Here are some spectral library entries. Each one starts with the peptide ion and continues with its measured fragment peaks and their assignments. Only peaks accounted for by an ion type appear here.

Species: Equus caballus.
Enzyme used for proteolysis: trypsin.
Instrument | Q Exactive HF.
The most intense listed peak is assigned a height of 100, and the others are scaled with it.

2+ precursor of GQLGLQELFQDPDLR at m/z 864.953
158.093 / 8 a(2); 169.061 / 21 b(2)-17; 175.119 / 11 y(1); 186.088 / 46 b(2); 288.203 / 100 y(2); 339.167 / 7 b(4)-17; 500.284 / 61 y(4); 615.308 / 7 y(5)
890.432 / 9 y(7); 1003.521 / 26 y(8); 1132.553 / 9 y(9); 1243.591 / 8 y(10)-17; 1260.620 / 13 y(10); 1430.722 / 9 y(12)
Confidence: 99%

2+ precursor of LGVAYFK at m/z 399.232
130.086 / 30 y(1)-17; 136.076 / 69 immonium Y; 143.118 / 22 a(2); 147.113 / 47 y(1); 157.098 / 24 int GV; 171.113 / 29 b(2); 207.113 / 25 int AY-28; 228.135 / 70 int GVA
235.108 / 23 int AY; 276.171 / 19 y(2)-18; 283.144 / 24 int YF-28; 294.182 / 100 y(2); 311.139 / 9 int YF; 334.176 / 11 y(6)-17^2; 391.198 / 14 int GVAY; 457.245 / 40 y(3)
510.270 / 7 y(4)-18; 528.282 / 41 y(4); 627.352 / 12 y(5); 684.373 / 55 y(6)
Confidence: 99%

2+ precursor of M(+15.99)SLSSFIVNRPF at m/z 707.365
171.076 / 27 b(2)-64; 201.123 / 9 int SL; 207.080 / 35 a(2); 235.075 / 74 b(2); 263.139 / 22 y(2); 284.161 / 41 b(3)-64; 330.148 / 8 b(3)-18; 348.160 / 46 b(3)
419.239 / 6 y(3); 533.283 / 27 y(4); 632.352 / 57 y(5); 745.436 / 47 y(6); 892.505 / 33 y(7); 979.538 / 37 y(8); 1066.569 / 100 y(9); 1179.647 / 10 y(10)
1266.684 / 6 y(11)
Confidence: 99%

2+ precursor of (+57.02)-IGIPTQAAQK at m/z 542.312
130.086 / 5 y(1)-17; 143.082 / 18 int AA; 143.118 / 100 a(1); 147.113 / 8 y(1); 171.113 / 4 b(1); 200.103 / 4 int QA; 200.140 / 20 a(2); 212.103 / 3 int TQ-18
228.135 / 83 b(2); 230.114 / 4 int TQ; 258.145 / 5 y(2)-17; 271.141 / 3 int QAA; 275.172 / 7 y(2); 309.156 / 6 int PTQ-18; 327.167 / 8 int PTQ; 346.209 / 7 y(3)
398.204 / 9 int PTQA; 417.246 / 8 y(4); 469.241 / 9 int PTQAA; 528.278 / 4 y(5)-17; 545.306 / 4 y(5); 597.298 / 4 int PTQAAQ; 646.352 / 5 y(6); 743.406 / 32 y(7)
913.509 / 4 y(9)
Confidence: 85%